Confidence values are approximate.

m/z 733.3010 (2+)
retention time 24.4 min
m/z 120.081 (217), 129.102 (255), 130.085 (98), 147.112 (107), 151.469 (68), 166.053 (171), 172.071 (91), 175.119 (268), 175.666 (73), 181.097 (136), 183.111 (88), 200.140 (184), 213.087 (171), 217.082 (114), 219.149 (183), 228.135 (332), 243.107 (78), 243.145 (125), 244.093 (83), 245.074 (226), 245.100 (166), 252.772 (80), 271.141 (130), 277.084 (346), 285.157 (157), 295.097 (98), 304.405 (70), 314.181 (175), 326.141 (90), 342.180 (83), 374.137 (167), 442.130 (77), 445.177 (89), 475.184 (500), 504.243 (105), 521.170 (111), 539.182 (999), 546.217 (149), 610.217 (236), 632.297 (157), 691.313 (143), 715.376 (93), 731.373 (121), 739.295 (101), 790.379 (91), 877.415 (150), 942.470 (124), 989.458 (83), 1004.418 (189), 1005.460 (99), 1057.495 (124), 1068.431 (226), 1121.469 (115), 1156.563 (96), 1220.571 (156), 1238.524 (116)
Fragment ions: y1 (166.05), y2 (295.10), y3 (442.13), y4 (539.18), y5 (610.22), b3 (172.07), b4 (271.14), b5 (342.18), y2-H2O (277.08), y4-CH4SO (475.18), y4-H2O (521.17), b9-H2O (739.30), a4 (243.15), a5 (314.18), int GVA (228.14), int AGD (244.09), int GGVA (285.16), int PM[Oxidation]E (374.14), int APM[Oxidation]E (445.18)
Leading candidate: GGGVAGDQDVAPM[Oxidation]EM[Oxidation]
Match confidence: high
Monoisotopic mass: 1464.5861 Da
Neutral mass: 1464.587 Da

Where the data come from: The biological material was derived from Arabidopsis thaliana. Enzymatic digestion was performed using trypsin. Instrument and fragmentation method: Orbitrap Exploris 480, HCD.